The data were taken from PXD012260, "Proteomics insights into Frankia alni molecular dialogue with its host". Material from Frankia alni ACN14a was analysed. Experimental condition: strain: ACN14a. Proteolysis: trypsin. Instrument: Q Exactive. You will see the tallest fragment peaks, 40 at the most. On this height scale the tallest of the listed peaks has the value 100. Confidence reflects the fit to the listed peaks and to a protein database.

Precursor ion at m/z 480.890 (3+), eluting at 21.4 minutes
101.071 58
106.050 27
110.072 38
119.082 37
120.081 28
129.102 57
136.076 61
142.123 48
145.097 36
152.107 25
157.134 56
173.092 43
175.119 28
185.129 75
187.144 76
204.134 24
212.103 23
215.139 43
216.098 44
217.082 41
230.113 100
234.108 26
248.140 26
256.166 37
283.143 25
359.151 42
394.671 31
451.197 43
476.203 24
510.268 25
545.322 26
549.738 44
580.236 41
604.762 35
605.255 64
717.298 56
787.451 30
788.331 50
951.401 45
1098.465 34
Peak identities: 101.071 -> Imm-Q, 110.072 -> Imm-H, 120.081 -> Imm-F, 129.102 -> y1-H2O, 136.076 -> Imm-Y, 187.144 -> a2, 204.134 -> y2, 212.103 -> internal TQ-H2O, 215.139 -> b2, 217.082 -> internal ES, 230.113 -> internal TQ, 359.151 -> y6++, 394.671 -> y7++, 451.197 -> y4, 476.203 -> y8++, 549.738 -> y9++, 580.236 -> y5, 604.762 -> y10-H2O++, 605.255 -> y10-NH3++, 717.298 -> y6, 788.331 -> y7, 951.401 -> y8, 1098.465 -> y9
Top hit: LTQFYAHESC(+57.02)GK
Match confidence: secure
Modifications: carbamidomethylation on C10 | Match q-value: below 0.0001